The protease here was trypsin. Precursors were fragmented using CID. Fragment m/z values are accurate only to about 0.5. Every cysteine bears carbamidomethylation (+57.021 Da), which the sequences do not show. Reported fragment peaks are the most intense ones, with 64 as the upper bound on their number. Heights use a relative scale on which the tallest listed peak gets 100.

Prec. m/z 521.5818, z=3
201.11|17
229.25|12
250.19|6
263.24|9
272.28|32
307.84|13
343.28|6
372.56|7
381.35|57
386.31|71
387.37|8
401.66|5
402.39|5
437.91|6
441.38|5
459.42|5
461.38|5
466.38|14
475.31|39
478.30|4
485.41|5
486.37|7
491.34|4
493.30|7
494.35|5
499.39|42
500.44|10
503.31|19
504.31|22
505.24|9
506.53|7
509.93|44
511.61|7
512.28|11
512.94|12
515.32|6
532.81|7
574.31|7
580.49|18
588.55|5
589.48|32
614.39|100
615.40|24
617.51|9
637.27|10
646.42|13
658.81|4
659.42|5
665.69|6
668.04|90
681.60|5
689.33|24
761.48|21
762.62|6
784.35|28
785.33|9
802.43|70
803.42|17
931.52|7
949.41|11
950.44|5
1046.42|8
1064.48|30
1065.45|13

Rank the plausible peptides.
DLTEDDLFDLNPR [very high, 99%]

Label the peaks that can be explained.
201.11 a(2), 229.25 b(2), 250.19 y(4)^2+, 272.28 y(2), 307.84 y(5)^2+, 381.35 y(6)^2+, 386.31 y(3), 387.37 y(3) iso1, 401.66 b(7)^2+, 437.91 y(7)^2+, 459.42 b(4), 466.38 b(8)-18^2+, 475.31 b(8)^2+, 486.37 y(8)-18^2+, 499.39 y(4), 500.44 y(4) iso1, 532.81 b(9)^2+, 574.31 b(5), 580.49 b(10)-18^2+, 589.48 b(10)^2+, 614.39 y(5), 615.40 y(5) iso1, 617.51 y(10)^2+, 637.27 b(11)-18^2+, 646.42 b(11)^2+, 668.04 y(11)^2+, 689.33 b(6), 761.48 y(6), 762.62 y(6) iso1, 802.43 b(7), 803.42 b(7) iso1, 931.52 b(8)-18, 949.41 b(8), 950.44 b(8) iso1, 1064.48 b(9), 1065.45 b(9) iso1

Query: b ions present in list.
b2, b4, b5, b6, b7, b8, b9, b10 and b11.